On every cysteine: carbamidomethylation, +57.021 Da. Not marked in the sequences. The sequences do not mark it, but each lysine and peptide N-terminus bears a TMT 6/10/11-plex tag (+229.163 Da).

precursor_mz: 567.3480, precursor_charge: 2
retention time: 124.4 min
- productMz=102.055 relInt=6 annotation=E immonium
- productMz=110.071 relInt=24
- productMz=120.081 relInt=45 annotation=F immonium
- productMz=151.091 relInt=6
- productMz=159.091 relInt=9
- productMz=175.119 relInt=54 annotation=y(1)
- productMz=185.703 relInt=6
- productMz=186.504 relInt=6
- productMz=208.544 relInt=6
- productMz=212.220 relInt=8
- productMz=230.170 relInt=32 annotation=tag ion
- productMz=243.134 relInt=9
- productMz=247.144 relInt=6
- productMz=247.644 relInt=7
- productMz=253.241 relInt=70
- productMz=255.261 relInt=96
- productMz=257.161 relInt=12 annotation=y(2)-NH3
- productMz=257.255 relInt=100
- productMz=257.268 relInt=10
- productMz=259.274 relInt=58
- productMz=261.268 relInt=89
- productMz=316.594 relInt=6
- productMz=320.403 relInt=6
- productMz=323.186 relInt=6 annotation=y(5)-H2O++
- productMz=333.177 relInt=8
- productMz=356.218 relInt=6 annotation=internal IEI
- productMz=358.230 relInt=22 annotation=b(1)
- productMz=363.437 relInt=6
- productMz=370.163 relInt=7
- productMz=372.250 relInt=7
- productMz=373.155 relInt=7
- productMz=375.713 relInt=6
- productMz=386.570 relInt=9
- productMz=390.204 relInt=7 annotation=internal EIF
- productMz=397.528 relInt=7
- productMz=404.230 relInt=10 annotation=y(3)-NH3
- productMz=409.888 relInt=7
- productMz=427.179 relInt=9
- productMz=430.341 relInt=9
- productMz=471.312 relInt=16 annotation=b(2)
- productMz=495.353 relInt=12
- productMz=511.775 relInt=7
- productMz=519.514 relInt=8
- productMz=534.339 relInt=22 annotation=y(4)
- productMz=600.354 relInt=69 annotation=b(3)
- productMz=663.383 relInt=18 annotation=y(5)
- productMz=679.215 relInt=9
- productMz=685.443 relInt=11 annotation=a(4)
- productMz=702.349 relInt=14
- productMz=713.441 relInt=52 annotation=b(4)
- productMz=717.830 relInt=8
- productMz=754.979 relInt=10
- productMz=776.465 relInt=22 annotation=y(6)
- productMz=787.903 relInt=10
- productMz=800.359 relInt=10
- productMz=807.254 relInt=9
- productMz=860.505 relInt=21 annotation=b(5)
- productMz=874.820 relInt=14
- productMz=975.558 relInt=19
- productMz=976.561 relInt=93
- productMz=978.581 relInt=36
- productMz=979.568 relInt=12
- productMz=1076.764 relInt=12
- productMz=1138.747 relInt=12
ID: QIEIFVR
Match confidence: 99%
Precursor error: +0.6 ppm
Intensity explained: 32%
Backbone bonds with an ion: 6 of 6
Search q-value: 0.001
Neutral mass: 1132.681 Da
Order not fixed by the main ion series: none

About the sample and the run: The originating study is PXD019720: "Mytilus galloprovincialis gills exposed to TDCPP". The sample is from Mytilus galloprovincialis. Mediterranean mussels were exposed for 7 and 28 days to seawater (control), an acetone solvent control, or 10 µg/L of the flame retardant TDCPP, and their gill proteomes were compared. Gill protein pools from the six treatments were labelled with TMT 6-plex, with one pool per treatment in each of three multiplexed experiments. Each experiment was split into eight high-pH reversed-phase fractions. Experimental condition: run type: fraction series; material: gills; mixed conditions: control, solvent control (acetone) and TDCPP 10 µg/L at 7 and 28 days; extract: high pH reversed-phase peptide fraction; fraction: fraction 5. The digest was prepared with trypsin. What were the spectra measured on? LTQ Orbitrap Elite.